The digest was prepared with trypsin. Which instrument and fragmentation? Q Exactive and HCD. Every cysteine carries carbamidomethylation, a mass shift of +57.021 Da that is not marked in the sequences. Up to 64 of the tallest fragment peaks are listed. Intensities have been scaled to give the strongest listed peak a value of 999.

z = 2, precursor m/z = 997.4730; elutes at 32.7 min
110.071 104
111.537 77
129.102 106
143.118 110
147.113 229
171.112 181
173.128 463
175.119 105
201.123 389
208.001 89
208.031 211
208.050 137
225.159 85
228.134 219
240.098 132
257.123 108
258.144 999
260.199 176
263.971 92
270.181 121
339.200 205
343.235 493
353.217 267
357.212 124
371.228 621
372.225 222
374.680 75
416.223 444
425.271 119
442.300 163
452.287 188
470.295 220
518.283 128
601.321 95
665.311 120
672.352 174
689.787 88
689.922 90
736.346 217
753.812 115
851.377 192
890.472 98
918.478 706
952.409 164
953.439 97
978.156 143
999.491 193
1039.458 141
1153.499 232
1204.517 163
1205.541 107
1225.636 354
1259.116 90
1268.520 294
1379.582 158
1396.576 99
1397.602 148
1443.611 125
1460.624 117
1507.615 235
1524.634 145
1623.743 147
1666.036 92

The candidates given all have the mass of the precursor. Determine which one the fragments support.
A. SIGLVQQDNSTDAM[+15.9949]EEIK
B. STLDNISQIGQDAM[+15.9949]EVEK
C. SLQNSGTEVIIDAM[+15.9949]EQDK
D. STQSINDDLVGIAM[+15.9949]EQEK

Pick A, SIGLVQQDNSTDAM[+15.9949]EEIK. Matching b and y ions: 16 for A, 1 for B, 2 for C and 1 for D.

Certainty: secure
Matched peaks: 129.102 y1-H2O, 143.118 int IG-CO, 147.113 y1, 171.112 int IG, 173.128 a2, 201.123 b2, 228.134 int VQ, 257.123 int QQ, 258.144 b3, 260.199 y2, 270.181 int GLV, 343.235 a4, 353.217 b4-H2O, 371.228 b4, 442.300 a5, 452.287 b5-H2O, 470.295 b5, 518.283 y4, 601.321 y5-CH4SO, 665.311 y5, 672.352 y6-CH4SO, 689.787 y12-H2O(2+), 736.346 y6, 753.812 y13-H2O(2+), 851.377 y7, 1039.458 y9, 1153.499 y10, 1268.520 y11, 1379.582 y12-NH3, 1396.576 y12, 1507.615 y13-NH3, 1524.634 y13, 1623.743 y14